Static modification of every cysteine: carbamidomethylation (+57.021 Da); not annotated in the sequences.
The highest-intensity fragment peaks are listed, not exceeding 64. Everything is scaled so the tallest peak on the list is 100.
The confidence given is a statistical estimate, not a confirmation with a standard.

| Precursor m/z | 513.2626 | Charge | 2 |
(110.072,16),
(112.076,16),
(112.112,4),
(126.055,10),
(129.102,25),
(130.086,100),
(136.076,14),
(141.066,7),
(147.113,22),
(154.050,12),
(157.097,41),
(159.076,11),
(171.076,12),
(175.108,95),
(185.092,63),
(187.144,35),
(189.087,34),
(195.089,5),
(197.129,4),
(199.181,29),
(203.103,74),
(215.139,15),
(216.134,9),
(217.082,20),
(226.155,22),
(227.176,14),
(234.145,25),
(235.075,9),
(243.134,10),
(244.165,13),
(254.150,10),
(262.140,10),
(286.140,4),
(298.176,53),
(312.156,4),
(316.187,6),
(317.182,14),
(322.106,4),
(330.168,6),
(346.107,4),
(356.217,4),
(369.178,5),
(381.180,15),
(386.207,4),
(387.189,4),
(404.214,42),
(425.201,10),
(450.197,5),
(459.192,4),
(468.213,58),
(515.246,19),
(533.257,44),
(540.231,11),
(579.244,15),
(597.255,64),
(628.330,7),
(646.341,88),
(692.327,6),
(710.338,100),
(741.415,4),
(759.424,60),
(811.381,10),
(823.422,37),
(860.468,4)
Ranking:
- TTILESM[Oxidation]SK, 99%
Mods: oxidation on M7 | Elemental formula: C42H76N10O17S | Calculated mass: 1024.5111 Da | Mass error: -0.4 ppm | Observed mass: 1024.511 Da
Annotation: [(129.102, "y1-H2O"), (130.086, "y1-NH3"), (147.113, "y1"), (175.108, "a2"), (185.092, "b2-H2O"), (187.144, "int. TI-CO"), (189.087, "int. ES-CO"), (197.129, "int. TI-H2O"), (199.181, "int. IL-CO"), (203.103, "b2"), (215.139, "int. TI"), (216.134, "y2-H2O"), (217.082, "int. ES"), (227.176, "int. IL"), (234.145, "y2"), (235.075, "int. SM[Oxidation]"), (243.134, "int. LE"), (298.176, "b3-H2O"), (312.156, "int. LES-H2O"), (316.187, "b3"), (317.182, "y3-CH4SO"), (322.106, "int. SM[Oxidation]S"), (330.168, "int. LES"), (356.217, "int. ILE"), (381.180, "y3"), (404.214, "y4-CH4SO"), (450.197, "y4-H2O"), (468.213, "y4"), (533.257, "y5-CH4SO"), (579.244, "y5-H2O"), (597.255, "y5"), (646.341, "y6-CH4SO"), (692.327, "y6-H2O"), (710.338, "y6"), (759.424, "y7-CH4SO"), (823.422, "y7"), (860.468, "y8-CH4SO")]

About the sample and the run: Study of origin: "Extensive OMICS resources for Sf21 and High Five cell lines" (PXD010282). Species in the dataset: Spodoptera frugiperda and Trichoplusia ni. The sample: strain: Sf21; material: cells; extract: tryptic peptides, high pH reversed-phase prefractionated; method: MaxQuant Andromeda peak list, HCD FTMS. Digestion enzyme: trypsin. Where isotope peaks gave a fragment's charge, it was converted to its singly charged m/z.